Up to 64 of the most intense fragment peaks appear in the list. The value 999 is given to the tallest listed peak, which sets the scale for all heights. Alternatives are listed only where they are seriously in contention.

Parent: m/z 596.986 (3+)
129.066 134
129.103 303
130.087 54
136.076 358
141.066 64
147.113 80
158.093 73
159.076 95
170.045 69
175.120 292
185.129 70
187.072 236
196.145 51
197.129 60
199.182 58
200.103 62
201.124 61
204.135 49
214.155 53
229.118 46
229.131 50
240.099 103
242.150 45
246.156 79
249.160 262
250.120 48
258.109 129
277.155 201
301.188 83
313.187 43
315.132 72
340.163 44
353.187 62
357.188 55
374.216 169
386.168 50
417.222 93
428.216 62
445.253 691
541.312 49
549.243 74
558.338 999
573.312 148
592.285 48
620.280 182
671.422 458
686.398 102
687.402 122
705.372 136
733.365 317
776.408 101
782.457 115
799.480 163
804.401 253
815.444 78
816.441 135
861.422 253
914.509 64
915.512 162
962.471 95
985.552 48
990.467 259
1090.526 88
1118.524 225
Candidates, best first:
* NYRDAIAGEQIIAQAR (firm)
Chemical formula: C76H125N25O25
Calculated mass: 1787.9278 Da
Bonds covered: 12 of 15
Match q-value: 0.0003
Protein: Uncharacterized protein (NITMOv2_3785, A0A0K2GGW2)
Position in protein: 30-45
Order not fixed by the main ion series: N1-D4
Labelled peaks:
129.07 AG internal
136.08 immonium Y
158.09 y1-NH3
159.08 DA-CO internal
175.12 y1
185.13 AI internal
187.07 DA internal
200.10 AQ internal
214.16 QI-CO internal
229.13 y2-NH3
240.10 EQ-H2O internal
242.15 QI internal
246.16 y2
250.12 a2
258.11 EQ internal
313.19 IAQ internal
315.13 GEQ internal
357.19 y3-NH3
374.22 y3
386.17 AGEQ internal
428.22 GEQI internal
445.25 y4
541.31 y5-NH3
549.24 b4
558.34 y5
592.29 a5
620.28 b5
671.42 y6
705.37 a6
733.37 b6
776.41 a7
782.46 y7-NH3
799.48 y7
804.40 b7
861.42 b8
962.47 a9
985.55 y9
990.47 b9
1090.53 a10
1118.52 b10

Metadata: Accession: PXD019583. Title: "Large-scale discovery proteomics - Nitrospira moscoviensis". Sample from Nitrospira moscoviensis. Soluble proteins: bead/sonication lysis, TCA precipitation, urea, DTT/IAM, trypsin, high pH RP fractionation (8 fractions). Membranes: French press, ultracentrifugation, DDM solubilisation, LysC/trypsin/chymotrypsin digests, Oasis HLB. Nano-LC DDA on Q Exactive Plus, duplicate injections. Sample conditions: strain: M-1; genome: NZ_CP011801.1; material: cells; medium: NOB mineral salts medium with nitrite; setting: membrane bioreactor, steady state; extract: membrane protein fraction (DDM solubilised). Cleaved with trypsin.